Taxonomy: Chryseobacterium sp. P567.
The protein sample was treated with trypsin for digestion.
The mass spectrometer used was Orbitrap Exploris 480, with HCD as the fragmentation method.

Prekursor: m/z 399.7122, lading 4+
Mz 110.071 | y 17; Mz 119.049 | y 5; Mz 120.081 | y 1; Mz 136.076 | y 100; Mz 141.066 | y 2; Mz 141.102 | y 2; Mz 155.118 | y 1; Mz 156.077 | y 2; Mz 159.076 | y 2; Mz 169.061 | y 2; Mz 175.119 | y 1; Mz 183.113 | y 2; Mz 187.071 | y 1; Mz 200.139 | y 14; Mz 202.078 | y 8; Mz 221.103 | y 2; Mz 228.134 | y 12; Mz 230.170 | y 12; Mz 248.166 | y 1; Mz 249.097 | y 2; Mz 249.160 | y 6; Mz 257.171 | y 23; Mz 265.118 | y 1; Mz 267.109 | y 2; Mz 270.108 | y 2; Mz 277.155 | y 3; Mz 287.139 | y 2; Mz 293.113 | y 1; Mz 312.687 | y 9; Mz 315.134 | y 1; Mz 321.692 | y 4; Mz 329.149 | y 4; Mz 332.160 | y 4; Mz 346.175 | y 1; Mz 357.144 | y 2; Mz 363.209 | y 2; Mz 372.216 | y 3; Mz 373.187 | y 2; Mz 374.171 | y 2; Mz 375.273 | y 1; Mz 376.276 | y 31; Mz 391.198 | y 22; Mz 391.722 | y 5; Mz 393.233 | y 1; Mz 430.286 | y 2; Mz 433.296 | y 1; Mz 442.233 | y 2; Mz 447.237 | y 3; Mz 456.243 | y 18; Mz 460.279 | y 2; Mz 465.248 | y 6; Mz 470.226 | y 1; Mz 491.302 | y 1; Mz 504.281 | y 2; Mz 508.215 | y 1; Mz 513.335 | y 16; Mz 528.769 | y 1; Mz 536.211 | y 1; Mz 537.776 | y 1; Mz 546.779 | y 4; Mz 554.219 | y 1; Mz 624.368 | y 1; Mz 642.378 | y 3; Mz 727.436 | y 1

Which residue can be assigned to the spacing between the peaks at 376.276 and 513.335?
Observed 137.059, residue mass 137.059, matched to histidine (H).

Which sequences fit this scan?
NLYLYEGTEHK[+229.1629]
Confidence: high, 99%

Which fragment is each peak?
110.071 = H immonium | 136.076 = Y immonium | 141.066 = GT-18 internal | 159.076 = GT internal | 169.061 = EG-18 internal | 187.071 = EG internal | 200.139 = a2 | 228.134 = b2 | 230.170 = whole tag | 249.097 = EH-18 internal | 249.160 = LY-28 internal | 257.171 = y2^2 | 265.118 = YE-28 internal | 267.109 = EH internal | 277.155 = LY internal | 293.113 = YE internal | 312.687 = y3-18^2 | 321.692 = y3^2 | 372.216 = y4^2 | 373.187 = b3-18 | 374.171 = b3-17 | 376.276 = y1 | 391.198 = b3 | 391.722 = y5-18^2 | 456.243 = y6-18^2 | 465.248 = y6^2 | 504.281 = b4 | 513.335 = y2 | 537.776 = y7-18^2 | 546.779 = y7^2 | 624.368 = y3-18 | 642.378 = y3

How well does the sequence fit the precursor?
That is an error of +0.2 ppm, since the calculated m/z is 399.7121.

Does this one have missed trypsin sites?
No.

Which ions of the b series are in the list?
b2, b3 and b4.

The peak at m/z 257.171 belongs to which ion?
Assignment for m/z 257.171: y2^2, i.e. the last 2 residues (HK), charge 2+.